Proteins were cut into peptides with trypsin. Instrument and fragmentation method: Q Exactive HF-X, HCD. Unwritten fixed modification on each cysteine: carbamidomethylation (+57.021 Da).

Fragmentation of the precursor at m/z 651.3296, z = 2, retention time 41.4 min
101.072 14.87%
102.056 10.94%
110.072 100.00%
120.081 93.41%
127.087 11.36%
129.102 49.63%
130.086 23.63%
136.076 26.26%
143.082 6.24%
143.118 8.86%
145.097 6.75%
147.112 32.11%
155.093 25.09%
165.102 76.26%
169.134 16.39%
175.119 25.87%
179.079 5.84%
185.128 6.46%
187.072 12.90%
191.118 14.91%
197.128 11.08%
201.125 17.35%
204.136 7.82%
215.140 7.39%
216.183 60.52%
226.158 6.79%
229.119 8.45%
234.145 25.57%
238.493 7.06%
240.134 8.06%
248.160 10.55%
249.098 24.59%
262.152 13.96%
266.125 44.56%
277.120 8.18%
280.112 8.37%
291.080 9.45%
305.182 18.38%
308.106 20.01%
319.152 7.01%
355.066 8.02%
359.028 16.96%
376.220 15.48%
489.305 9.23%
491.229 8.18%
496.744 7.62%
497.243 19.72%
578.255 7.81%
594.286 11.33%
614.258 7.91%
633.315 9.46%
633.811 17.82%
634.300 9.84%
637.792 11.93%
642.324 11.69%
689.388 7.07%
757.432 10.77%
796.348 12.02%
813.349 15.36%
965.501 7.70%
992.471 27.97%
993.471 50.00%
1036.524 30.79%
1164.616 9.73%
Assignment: HQAFEAELAASK
Estimated confidence: 99%
Next best: none close
Mods: none; Mass error: +2.7 ppm; Intensity explained: 44%; Backbone bonds with an ion: 8 of 11; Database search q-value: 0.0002
Peaks accounted for: 101.072 imm Q; 102.056 imm E; 110.072 imm H; 120.081 imm F; 129.102 y1-H2O; 130.086 y1-NH3; 147.112 y1; 234.145 y2; 249.098 b2-NH3; 266.125 b2; 305.182 y3; 319.152 b3-H2O; 376.220 y4; 489.305 y5; 642.324 prec-H2O^2+; 689.388 y7; 813.349 b7; 965.501 y9; 1036.524 y10